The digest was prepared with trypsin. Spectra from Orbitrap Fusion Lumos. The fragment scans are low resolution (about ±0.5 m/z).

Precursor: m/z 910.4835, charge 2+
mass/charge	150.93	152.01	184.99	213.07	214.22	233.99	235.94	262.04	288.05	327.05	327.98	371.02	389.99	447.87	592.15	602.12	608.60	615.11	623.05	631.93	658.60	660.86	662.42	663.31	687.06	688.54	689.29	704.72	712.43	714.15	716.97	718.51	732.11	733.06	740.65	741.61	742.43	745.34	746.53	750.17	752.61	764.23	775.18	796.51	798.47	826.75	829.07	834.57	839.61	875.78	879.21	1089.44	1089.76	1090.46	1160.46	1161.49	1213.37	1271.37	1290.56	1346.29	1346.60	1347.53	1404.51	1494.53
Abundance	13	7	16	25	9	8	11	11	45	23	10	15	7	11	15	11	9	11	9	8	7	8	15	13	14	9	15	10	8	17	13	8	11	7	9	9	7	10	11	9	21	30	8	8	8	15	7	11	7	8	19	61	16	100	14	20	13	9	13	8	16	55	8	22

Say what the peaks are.
288.05: y2, 764.23: y6, 879.21: y7, 1089.44: y9, 1160.46: y10, 1346.60: y12, 213.07: b2, 327.05: b3, 714.15: b7-NH3, 184.99: a2

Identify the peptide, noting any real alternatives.
LVNFGEAPIDTIFDLR (prob. 99%)

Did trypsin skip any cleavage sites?
No missed cleavages.